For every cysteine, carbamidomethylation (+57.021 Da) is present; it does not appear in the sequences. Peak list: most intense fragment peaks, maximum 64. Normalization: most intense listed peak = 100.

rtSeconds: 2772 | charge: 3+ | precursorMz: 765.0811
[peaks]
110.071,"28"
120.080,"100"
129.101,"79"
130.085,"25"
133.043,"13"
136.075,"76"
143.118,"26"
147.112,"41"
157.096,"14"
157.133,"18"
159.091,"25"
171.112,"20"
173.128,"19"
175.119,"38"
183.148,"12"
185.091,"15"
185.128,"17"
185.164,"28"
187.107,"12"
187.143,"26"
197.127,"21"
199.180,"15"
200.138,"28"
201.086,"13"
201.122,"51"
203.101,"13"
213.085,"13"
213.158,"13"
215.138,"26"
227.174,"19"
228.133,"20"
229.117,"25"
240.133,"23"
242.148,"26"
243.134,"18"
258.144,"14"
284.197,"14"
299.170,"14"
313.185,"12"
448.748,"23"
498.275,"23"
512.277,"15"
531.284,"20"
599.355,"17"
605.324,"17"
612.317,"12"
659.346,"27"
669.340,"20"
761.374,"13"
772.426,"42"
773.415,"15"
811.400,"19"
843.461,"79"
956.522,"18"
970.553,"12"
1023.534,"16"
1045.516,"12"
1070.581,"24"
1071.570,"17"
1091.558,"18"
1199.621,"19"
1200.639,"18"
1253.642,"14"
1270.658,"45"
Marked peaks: 175.119 is y1 +R; 531.284 is y4 +LEN; 659.346 is y5 +Q; 772.426 is y6 +L; 843.461 is y7 +A; 1070.581 is y9 +NI; 1199.621 is y10 +E; 1270.658 is y11 +A; 612.317 is b5; 811.400 is b7 +AQ; 1023.534 is b9 +LV; 512.277 is b9++; 669.340 is b12++ +AEN; 1253.642 is y11-NH3; 284.197 is int. LVA; 299.170 is int. NIA; 313.185 is int. AQL
Best candidate: RPDKDAQLVAENIALQLENR
Probability correct: 99%
Chemical formula: C97H165N31O33
Theoretical neutral mass: 2292.2186 Da
Share of listed intensity explained: 27%
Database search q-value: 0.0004
Order not shown by the fragments: R1-D5, A6-Q7, L8-V9, L17-N19

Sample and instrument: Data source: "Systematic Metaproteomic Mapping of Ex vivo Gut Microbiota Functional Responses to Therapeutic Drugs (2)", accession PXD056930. Sample details: organism: human gut metagenome; material: feces (ex vivo cultured gut microbiota). The peptides come from proteins digested with trypsin. Recorded with HCD fragmentation (instrument: Orbitrap Exploris 480).